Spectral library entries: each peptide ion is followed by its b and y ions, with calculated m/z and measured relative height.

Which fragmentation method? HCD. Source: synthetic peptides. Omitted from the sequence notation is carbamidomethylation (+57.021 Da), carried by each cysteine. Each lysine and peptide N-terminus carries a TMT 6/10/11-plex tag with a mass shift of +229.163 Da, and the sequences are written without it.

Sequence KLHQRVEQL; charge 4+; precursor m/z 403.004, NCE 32
[450.6188,10000] b7³⁺
[493.3050,5400] b8³⁺
[374.5818,4700] b5³⁺
[350.7597,4099] b2²⁺
[419.2892,2600] b3²⁺
[294.2177,1700] b1²⁺
[132.1019,1300] y1
[407.6046,1100] b6³⁺
[675.4245,800] b7²⁺
[322.5481,700] b4³⁺
[483.3185,600] b4²⁺
[279.8619,500] b3³⁺
[561.3690,200] b5²⁺

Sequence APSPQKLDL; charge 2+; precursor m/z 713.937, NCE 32
[648.3898,10000] b8²⁺
[301.2073,8999] b1
[1126.6670,4500] y8
[590.8763,2100] b7²⁺
[534.3343,1700] b6²⁺
[563.8371,1500] y8²⁺
[942.5822,1300] y6
[471.7947,1200] y6²⁺
[485.2921,1100] b3
[717.4708,600] y4
[1029.6141,400] y7
[710.4034,300] b5
[398.2601,200] b2
[515.3107,200] y7²⁺
[845.5294,100] y5

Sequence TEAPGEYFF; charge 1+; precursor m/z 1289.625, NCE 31
[531.2976,10000] b3
[460.2605,9800] b2
[814.4144,6699] b6
[977.4777,4600] b7
[759.3348,2900] y6
[1124.5461,2900] b8
[331.2179,2000] b1
[685.3718,1200] b5
[628.3503,800] b4
[830.3719,700] y7